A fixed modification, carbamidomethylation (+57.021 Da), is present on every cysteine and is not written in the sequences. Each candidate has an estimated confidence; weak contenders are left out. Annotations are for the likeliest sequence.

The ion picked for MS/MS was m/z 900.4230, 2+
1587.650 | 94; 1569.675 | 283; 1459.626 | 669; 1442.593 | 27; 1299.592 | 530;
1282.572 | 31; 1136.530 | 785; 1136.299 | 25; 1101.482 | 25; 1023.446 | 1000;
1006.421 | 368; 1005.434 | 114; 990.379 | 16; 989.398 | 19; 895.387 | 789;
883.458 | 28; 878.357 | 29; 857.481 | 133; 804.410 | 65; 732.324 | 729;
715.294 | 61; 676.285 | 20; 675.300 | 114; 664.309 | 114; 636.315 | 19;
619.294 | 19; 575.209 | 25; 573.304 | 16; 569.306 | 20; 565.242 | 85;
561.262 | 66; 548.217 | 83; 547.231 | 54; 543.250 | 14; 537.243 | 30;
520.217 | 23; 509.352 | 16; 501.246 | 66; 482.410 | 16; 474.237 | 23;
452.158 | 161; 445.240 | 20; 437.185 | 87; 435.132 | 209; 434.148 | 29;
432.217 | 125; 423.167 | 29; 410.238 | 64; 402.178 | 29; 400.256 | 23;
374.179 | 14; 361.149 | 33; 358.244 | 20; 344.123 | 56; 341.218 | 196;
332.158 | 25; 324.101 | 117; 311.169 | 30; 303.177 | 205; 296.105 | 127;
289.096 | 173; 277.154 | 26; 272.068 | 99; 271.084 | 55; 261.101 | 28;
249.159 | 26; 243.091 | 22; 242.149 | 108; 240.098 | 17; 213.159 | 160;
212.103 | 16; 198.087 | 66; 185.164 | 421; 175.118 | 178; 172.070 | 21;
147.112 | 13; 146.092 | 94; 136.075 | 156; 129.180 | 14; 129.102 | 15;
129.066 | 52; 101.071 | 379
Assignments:
  175.118 y1
  303.177 y2
  432.217 y3
  561.262 y4
  675.300 y5
  732.324 y6
  895.387 y7
  1023.446 y8
  1136.530 y9
  1299.592 y10
  1459.626 y11
  213.159 b2
  341.218 b3
  501.246 b4
  664.309 b5
  543.250 y4-H2O
  715.294 y6-NH3
  878.357 y7-NH3
  1005.434 y8-H2O
  1006.421 y8-NH3
  1282.572 y10-NH3
  1442.593 y11-NH3
  1569.675 y12-H2O
  185.164 a2
  636.315 a5
  172.070 GN internal
  242.149 IQ internal
  249.159 YI-CO internal
  261.101 QC-CO internal
  277.154 YI internal
  289.096 QC internal
  296.105 CY-CO internal
  324.101 CY internal
  402.178 IQC internal
  437.185 CYI internal
  452.158 QCY internal
  565.242 IQCY internal
  101.071 immonium Q
  136.075 immonium Y
Interpretation: VIQCYIQYGNEEQR, 99%
Mods: only the fixed ones
Share of listed intensity explained: 83%
Cleavages seen: 12 of 13
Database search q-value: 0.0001
Source protein: Pumilio homolog 3 (PUM3, Q15397)
Neutral mass: 1798.831 Da

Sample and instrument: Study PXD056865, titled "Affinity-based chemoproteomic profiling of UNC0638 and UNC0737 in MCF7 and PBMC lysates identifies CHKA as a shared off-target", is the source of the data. The sample analysed here came from Homo sapiens. Sample conditions: strain: peripheral blood mononuclear cells; material: whole cell lysate; extract: affinity pull-down on immobilised UNC0965 (biotinylated UNC0638). The digest was prepared with trypsin. Instrument: Q Exactive. The peak lists were processed by MaxQuant, which moves fragments of known charge to their 1+ m/z.